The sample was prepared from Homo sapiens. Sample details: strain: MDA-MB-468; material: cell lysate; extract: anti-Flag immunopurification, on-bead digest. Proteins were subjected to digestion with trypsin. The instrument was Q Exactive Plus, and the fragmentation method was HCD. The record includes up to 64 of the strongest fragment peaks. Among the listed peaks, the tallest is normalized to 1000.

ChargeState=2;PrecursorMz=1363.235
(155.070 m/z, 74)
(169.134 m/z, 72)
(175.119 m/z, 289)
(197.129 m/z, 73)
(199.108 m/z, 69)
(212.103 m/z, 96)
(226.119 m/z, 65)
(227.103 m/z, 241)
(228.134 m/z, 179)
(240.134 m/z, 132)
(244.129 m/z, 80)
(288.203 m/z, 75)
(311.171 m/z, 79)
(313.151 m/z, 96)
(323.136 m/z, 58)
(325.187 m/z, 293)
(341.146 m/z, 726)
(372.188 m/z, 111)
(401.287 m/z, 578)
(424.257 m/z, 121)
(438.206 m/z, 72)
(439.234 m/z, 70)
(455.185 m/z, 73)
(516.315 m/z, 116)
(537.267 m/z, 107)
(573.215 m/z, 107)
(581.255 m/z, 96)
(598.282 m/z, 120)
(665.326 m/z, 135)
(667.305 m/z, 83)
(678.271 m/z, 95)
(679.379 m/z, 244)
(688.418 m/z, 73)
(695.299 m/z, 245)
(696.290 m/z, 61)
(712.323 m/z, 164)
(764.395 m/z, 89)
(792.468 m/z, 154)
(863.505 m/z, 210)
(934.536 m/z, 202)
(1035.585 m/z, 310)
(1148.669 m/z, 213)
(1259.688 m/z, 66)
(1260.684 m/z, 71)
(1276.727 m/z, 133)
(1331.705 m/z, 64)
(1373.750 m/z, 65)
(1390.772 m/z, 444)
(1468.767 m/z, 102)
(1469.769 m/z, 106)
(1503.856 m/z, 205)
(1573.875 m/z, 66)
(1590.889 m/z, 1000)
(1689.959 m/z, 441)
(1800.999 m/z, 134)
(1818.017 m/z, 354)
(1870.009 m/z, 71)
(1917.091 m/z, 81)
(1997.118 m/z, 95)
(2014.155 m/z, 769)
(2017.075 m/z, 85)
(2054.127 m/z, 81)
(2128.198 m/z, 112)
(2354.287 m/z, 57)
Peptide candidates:
* GSLNPENPVQVSINQLTAAIYDLLR (confidence 99%)
Molecular formula: C120H197N33O39 | Theoretical neutral mass: 2724.4446 Da | Bond coverage: 20 of 24 | Source protein: Phosphatidylinositol 4-phosphate 3-kinase C2 domain-containing subunit alpha (PIK3C2A, O00443) | Protein positions: 633-657 | Species: Homo sapiens | Neutral mass: 2724.455 Da | Order taken from the database: G1-N4, P5-E6
Assignments:
(155.070 m/z, 74) "?"
(169.134 m/z, 72) "int PV-CO"
(175.119 m/z, 289) "y1+"
(197.129 m/z, 73) "int PV"
(199.108 m/z, 69) "int PE-CO"
(212.103 m/z, 96) "int NP"
(226.119 m/z, 65) "int TAA-H2O"
(227.103 m/z, 241) "int PE"
(228.134 m/z, 179) "int LN"
(240.134 m/z, 132) "b3-H2O+"
(244.129 m/z, 80) "int TAA"
(288.203 m/z, 75) "y2+"
(311.171 m/z, 79) "int NPV"
(313.151 m/z, 96) "?"
(323.136 m/z, 58) "int NPE-H2O"
(325.187 m/z, 293) "int LNP"
(341.146 m/z, 726) "int NPE"
(372.188 m/z, 111) "b4+"
(401.287 m/z, 578) "y3+"
(424.257 m/z, 121) "int PVQV"
(438.206 m/z, 72) "?"
(439.234 m/z, 70) "int NPVQ"
(455.185 m/z, 73) "?"
(516.315 m/z, 116) "y4+"
(537.267 m/z, 107) "int PENPV"
(573.215 m/z, 107) "?"
(581.255 m/z, 96) "b6-NH3+"
(598.282 m/z, 120) "b6+"
(665.326 m/z, 135) "int PENPVQ"
(667.305 m/z, 83) "?"
(678.271 m/z, 95) "?"
(679.379 m/z, 244) "y5+"
(688.418 m/z, 73) "?"
(695.299 m/z, 245) "b7-NH3+"
(696.290 m/z, 61) "?"
(712.323 m/z, 164) "b7+"
(764.395 m/z, 89) "?"
(792.468 m/z, 154) "y6+"
(863.505 m/z, 210) "y7+"
(934.536 m/z, 202) "y8+"
(1035.585 m/z, 310) "y9+"
(1148.669 m/z, 213) "y10+"
(1259.688 m/z, 66) "?"
(1260.684 m/z, 71) "?"
(1276.727 m/z, 133) "y11+"
(1331.705 m/z, 64) "?"
(1373.750 m/z, 65) "y12-NH3+"
(1390.772 m/z, 444) "y12+"
(1468.767 m/z, 102) "?"
(1469.769 m/z, 106) "?"
(1503.856 m/z, 205) "y13+"
(1573.875 m/z, 66) "y14-NH3+"
(1590.889 m/z, 1000) "y14+"
(1689.959 m/z, 441) "y15+"
(1800.999 m/z, 134) "y16-NH3+"
(1818.017 m/z, 354) "y16+"
(1870.009 m/z, 71) "?"
(1917.091 m/z, 81) "y17+"
(1997.118 m/z, 95) "y18-NH3+"
(2014.155 m/z, 769) "y18+"
(2017.075 m/z, 85) "?"
(2054.127 m/z, 81) "?"
(2128.198 m/z, 112) "y19+"
(2354.287 m/z, 57) "y21+"